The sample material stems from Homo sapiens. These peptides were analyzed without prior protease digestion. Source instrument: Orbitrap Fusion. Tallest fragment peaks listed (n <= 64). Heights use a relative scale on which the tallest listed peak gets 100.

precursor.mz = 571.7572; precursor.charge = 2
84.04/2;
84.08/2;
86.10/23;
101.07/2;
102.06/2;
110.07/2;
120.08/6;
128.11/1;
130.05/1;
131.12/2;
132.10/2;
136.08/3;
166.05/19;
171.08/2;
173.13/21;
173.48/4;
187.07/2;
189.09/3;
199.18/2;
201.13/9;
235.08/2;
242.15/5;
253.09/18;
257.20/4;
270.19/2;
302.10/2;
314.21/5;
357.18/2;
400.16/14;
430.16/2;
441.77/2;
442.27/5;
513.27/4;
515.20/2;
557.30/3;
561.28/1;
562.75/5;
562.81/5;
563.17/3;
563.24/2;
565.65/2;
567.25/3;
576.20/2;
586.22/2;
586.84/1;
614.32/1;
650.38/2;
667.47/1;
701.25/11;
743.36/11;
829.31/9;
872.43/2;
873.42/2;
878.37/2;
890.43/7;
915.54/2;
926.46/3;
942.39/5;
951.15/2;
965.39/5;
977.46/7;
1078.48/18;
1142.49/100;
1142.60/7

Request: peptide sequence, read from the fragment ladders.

Neutral precursor mass: 1141.500 Da, from m/z 571.7572 at charge 2+.

Here is the y series, read from the C-terminus and starting from water plus a proton (19.018):
y1 166.05: +147.03 = M(+15.99)
y2 253.09: +87.04 = S
y3 400.16: +147.07 = F
y 586.22: +186.06 = a gap (could be W, or A + D, or E + G, in either order)
y 701.25: +115.03 = D
y 829.31: +128.06 = Q
y 942.39: +113.08 = L/I
Taking the last y ion from MH+ leaves 200.12 = a gap (could be L/I + S, or T + V, in either order)

b series (read from the N-terminus; start 1.007, a proton):
b2 201.13: +200.12 = a gap (could be L/I + S, or T + V, in either order)
b3 314.21: +113.08 = L/I
b4 442.27: +128.06 = Q
b5 557.30: +115.03 = D
b6 614.32: +57.02 = G
b7 743.36: +129.04 = E
b8 890.43: +147.07 = F
b9 977.46: +87.03 = S
Remainder from the last b ion to MH+ minus water: 147.04 = M(+15.99)

So far the sequence reads [200.12]LQDGEFSM[+15.9949], with masses in place of the unread parts. L is written for L/I.

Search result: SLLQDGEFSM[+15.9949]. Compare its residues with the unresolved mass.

- SL: calculated 200.116, observed 200.12
The whole peptide comes to 1141.496 Da, against 1141.500 measured.

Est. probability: 99%
Matched peaks:
84.04,immonium E-H2O
86.10,immonium L/I
101.07,immonium Q
102.06,immonium E
120.08,immonium F
166.05,y1+
173.13,a2+
187.07,int. GE
189.09,y2-CH4SO+
201.13,b2+
235.08,y2-H2O+
242.15,int. LQ
253.09,y2+
302.10,int. DGE
314.21,b3+
357.18,int. LQD
400.16,y3+
430.16,int. QDGE
442.27,b4+
557.30,b5+
562.75,parent-H2O++
563.24,parent-NH3++
586.22,y5+
614.32,b6+
701.25,y6+
743.36,b7+
829.31,y7+
872.43,b8-H2O+
890.43,b8+
942.39,y8+
977.46,b9+